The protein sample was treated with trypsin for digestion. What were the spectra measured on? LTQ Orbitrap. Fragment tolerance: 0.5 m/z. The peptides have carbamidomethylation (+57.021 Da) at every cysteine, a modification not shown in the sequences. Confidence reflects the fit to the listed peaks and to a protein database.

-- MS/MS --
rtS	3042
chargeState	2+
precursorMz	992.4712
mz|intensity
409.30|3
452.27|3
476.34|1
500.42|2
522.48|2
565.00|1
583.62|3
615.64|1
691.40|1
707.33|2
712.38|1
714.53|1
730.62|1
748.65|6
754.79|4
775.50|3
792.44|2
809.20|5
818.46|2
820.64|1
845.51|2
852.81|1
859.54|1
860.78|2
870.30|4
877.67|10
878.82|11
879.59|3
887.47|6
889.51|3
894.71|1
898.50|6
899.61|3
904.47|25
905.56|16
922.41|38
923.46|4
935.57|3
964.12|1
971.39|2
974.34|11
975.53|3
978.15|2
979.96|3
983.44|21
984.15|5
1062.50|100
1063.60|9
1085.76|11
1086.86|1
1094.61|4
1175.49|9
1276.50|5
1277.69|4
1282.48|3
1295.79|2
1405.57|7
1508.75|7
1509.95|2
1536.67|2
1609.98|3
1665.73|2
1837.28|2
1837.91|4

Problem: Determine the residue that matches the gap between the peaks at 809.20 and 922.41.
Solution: Observed difference: 113.21. Matching residue: leucine or isoleucine (L/I). Residue mass: 113.08.

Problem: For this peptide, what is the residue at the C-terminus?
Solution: That is lysine (K).

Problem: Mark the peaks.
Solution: 707.33 -> y6, 1062.50 -> y9 +PEE, 1175.49 -> y10 +I, 1276.50 -> y11 +T, 1405.57 -> y12 +E, 878.82 -> y15 2+ +FGF, 935.57 -> y16 2+ +I, 809.20 -> b7, 922.41 -> b8 +I, 1536.67 -> b13, 1665.73 -> b14 +E, 1837.91 -> b16 +AT, 792.44 -> b7-NH3, 904.47 -> b8-H2O, 1508.75 -> a13, 983.44 -> precursor-H2O 2+, 905.56 -> b8-H2O iso1, 923.46 -> b8 iso1, 1063.60 -> y9 iso1

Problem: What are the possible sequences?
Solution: NIFGFETIPEECVEATK (confident, 99%)